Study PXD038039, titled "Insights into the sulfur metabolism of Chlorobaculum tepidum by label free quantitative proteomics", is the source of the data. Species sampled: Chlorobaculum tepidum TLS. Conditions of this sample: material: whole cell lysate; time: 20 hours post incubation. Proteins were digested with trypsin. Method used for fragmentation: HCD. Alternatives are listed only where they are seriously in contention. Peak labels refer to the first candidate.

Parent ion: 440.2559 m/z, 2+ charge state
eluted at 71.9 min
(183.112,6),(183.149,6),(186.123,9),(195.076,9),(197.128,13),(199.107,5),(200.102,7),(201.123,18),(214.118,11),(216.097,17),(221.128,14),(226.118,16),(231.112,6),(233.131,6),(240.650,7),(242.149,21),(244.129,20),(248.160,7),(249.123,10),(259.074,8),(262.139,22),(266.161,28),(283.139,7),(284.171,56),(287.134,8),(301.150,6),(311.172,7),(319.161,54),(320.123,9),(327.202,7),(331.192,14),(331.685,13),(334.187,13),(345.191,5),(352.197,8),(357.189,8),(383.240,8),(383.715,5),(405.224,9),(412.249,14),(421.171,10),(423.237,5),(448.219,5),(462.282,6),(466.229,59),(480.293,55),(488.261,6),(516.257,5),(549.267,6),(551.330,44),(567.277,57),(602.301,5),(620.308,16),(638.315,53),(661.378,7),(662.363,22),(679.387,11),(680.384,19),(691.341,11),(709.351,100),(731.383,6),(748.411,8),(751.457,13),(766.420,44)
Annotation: y2+ at 284.171, y4+ at 480.293, y7+ at 766.420, y5+ at 551.330, y2-H2O+ at 266.161, y6-NH3+ at 662.363, b2+ at 201.123, internal PVH at 334.187, y6-NH3++ at 331.685, y6+ at 679.387, internal APVH at 405.224, y7-H2O+ at 748.411, y3+ at 383.240, internal SQA at 287.134, b3-H2O+ at 311.172, y4++ at 240.650, b2-H2O+ at 183.112, y4-H2O+ at 462.282, y7++ at 383.715
Peptide call: LSQAPVHK
Posterior probability: 99%
Molecular formula: C39H66N12O11
Monoisotopic mass: 878.4974 Da
Mass error: -0.2 ppm
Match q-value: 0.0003